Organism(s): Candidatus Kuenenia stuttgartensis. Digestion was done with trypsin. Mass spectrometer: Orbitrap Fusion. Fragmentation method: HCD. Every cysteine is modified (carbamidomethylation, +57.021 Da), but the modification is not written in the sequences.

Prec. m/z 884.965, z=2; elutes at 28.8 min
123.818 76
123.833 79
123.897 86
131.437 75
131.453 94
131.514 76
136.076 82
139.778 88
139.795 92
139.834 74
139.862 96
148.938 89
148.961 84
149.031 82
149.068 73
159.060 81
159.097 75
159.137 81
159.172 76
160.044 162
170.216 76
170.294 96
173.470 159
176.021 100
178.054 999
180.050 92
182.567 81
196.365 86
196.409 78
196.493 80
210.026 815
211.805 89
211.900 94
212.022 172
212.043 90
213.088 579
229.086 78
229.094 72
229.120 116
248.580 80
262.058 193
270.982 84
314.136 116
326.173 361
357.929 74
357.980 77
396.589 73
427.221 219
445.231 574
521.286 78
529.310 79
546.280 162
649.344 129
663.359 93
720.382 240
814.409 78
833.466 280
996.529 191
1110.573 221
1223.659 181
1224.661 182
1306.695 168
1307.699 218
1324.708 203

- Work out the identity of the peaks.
  136.076 -> immonium Y; 314.136 -> internal-TPD; 326.173 -> internal-PDL; 427.221 -> y4-H2O; 445.231 -> y4; 521.286 -> b6; 546.280 -> y5; 649.344 -> b7; 720.382 -> b8; 833.466 -> b9; 996.529 -> b10; 1110.573 -> b11; 1223.659 -> b12; 1224.661 -> b12 M+1; 1306.695 -> b13-H2O; 1307.699 -> b13-H2O M+1; 1324.708 -> b13

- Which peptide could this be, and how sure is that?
  VAHGGVQALYNITPDLT
Probability correct: 0.99